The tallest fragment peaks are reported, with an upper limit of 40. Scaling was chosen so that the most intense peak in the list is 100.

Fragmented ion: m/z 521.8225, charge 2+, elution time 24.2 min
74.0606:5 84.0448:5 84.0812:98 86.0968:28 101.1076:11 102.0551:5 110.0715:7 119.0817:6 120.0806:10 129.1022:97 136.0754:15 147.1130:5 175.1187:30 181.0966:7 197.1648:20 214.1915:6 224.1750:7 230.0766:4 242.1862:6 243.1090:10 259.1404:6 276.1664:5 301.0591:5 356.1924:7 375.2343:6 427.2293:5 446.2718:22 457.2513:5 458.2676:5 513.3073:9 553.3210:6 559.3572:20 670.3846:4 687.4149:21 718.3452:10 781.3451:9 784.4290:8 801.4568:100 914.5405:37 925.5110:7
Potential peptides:
* KINQLAVTR: 99%
Elemental formula: C45H83N15O13
Mass error: +0.9 ppm
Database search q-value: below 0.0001
Protein match: Vacuolar proton pump subunit B (MEDL_8795, A0A8S3QEM3)
Protein positions: 15-23
Protein's organism: Mytilus edulis
Neutral mass: 1041.630 Da
Residues whose order the peaks leave open: none
Annotated peaks:
* 175.1187 = y1
* 276.1664 = y2
* 375.2343 = y3
* 446.2718 = y4
* 559.3572 = y5
* 687.4149 = y6
* 801.4568 = y7
* 914.5405 = y8
* 242.1862 = b2
* 259.1404 = y2-NH3
* 670.3846 = y6-NH3
* 784.4290 = y7-NH3
* 224.1750 = b2-H2O
* 101.1076 = a1
* 214.1915 = a2
* 513.3073 = prec-NH3++
* 243.1090 = internal-NQ
* 356.1924 = internal-INQ
* 427.2293 = internal-NQLA
* 74.0606 = Imm-T
* 84.0448 = Imm-Q-NH3
* 84.0812 = Imm-K-NH3
* 86.0968 = Imm-L/I

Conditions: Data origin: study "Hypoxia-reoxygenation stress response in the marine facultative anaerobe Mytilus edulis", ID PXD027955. Sample from Mytilus edulis. Sample details: material: digestive gland mitochondria; extract: phosphoprotein enrichment; treatment: hypoxia-reoxygenation (10 min anoxia, 15 min reoxygenation). Digestion: trypsin. MS instrument: Q Exactive.